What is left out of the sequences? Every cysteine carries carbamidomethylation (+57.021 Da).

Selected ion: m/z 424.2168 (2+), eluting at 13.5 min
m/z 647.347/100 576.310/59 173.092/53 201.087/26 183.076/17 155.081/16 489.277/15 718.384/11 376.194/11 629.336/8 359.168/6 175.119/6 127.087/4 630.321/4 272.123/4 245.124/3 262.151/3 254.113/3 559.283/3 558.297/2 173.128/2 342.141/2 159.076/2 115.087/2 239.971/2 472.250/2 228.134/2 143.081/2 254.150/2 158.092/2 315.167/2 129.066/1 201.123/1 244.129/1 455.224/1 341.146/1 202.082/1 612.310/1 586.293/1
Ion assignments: 175.119 [y1], 262.151 [y2], 376.194 [y3], 489.277 [y4], 576.310 [y5], 647.347 [y6], 718.384 [y7], 201.087 [b2], 272.123 [b3], 158.092 [y1-NH3], 245.124 [y2-NH3], 359.168 [y3-NH3], 472.250 [y4-NH3], 558.297 [y5-H2O], 559.283 [y5-NH3], 629.336 [y6-H2O], 630.321 [y6-NH3], 183.076 [b2-H2O], 254.113 [b3-H2O], 341.146 [b4-H2O], 173.092 [a2], 244.129 [a3], 115.087 [internal-AA-CO], 143.081 [internal-AA], 159.076 [internal-AS], 173.128 [internal-SL-CO], 201.123 [internal-SL], 202.082 [internal-NS], 228.134 [internal-LN], 315.167 [internal-SLN]
ID: [+42.0106]-SAASLNSR, 85%
Chemical formula: C33H58N12O14
Mass error: -0.6 ppm
Intensity explained: 92%
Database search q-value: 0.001
Protein match: Serine protease 1 (PRSS1, P00760)
Residues: 115-122
Organism: Bos taurus
Order not shown by the fragments: none

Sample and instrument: The biological material was derived from Homo sapiens. The sample: material: ErbB2 immunoprecipitate, gel band. Proteins were subjected to digestion with trypsin. Instrument: Orbitrap Fusion; fragmentation: HCD.